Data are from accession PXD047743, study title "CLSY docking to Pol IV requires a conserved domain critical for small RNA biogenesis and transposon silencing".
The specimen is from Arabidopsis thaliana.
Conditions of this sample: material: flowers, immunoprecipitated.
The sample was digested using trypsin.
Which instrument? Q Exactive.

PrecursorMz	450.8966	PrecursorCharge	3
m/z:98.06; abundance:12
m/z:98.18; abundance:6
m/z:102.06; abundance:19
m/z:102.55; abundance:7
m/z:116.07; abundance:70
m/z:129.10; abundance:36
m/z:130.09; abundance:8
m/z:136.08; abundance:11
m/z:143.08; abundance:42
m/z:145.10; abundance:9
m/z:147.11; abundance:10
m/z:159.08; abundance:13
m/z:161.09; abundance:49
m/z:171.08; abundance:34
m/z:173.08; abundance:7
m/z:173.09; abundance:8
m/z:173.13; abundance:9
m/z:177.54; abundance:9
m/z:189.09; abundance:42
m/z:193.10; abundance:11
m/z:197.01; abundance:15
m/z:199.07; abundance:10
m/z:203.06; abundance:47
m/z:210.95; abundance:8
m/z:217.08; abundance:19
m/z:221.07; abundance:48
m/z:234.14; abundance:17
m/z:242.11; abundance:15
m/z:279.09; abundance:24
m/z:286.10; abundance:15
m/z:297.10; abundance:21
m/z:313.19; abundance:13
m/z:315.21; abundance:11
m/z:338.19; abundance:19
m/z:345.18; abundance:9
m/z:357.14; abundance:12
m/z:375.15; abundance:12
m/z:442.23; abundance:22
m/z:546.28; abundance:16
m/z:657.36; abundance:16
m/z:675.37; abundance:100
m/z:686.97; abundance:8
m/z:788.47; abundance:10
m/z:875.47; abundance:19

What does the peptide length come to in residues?
Length: 13 residues.

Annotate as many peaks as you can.
| m/z | ion |
|---|---|
| 102.06 | immonium E |
| 129.10 | y1-H2O |
| 130.09 | y1-NH3 |
| 147.11 | y1 |
| 159.08 | internal-AS |
| 161.09 | a2 |
| 171.08 | b2-H2O |
| 173.09 | y3-H2O++ |
| 189.09 | b2 |
| 199.07 | internal-SE-H2O |
| 217.08 | internal-SE |
| 234.14 | y2 |
| 242.11 | b3-H2O |
| 313.19 | internal-PSK |
| 338.19 | y6++ |
| 345.18 | y3-H2O |
| 375.15 | internal-ASES |
| 442.23 | internal-PSKE |
| 546.28 | y10++ |
| 657.36 | y6-H2O |
| 675.37 | y6 |

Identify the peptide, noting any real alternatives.
STASESLPSKESK
Reliability: high